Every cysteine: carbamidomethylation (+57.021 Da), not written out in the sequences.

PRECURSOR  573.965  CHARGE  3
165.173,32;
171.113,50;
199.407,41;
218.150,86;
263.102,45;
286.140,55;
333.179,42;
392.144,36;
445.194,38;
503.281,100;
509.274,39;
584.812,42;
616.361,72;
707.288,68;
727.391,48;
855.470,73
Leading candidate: FDESIDVAVQLGIDAK (confidence 90%)
Modifications: none; Theoretical neutral mass: 1718.8727 Da; Backbone bonds with an ion: 7 of 15; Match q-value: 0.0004; Species: Cupriavidus metallidurans; Precursor neutral mass: 1718.873 Da; Order not fixed by the main ion series: F1-D2, S4-D6, V7-Q10, G12-I13, A15-K16
Peak assignments:
218.150  y(2)
333.179  y(3)
503.281  y(5)
616.361  y(6)
263.102  b(2)
392.144  b(3)
707.288  b(6)
727.391  y(7)-NH3
171.113  int VA
286.140  int DVA
445.194  int DESI

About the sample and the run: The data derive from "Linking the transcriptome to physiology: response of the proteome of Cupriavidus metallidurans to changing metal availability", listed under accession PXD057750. The biological source of the sample is Cupriavidus metallidurans CH34. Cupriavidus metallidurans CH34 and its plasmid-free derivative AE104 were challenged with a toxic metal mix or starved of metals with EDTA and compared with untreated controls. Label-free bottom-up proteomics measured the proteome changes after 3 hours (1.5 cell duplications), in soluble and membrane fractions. Sample details: medium: Tris-buffered mineral salt medium with sodium gluconate. Protein digestion was performed with trypsin. The measurements used Orbitrap Exploris 480 as the mass spectrometer and HCD for fragmentation.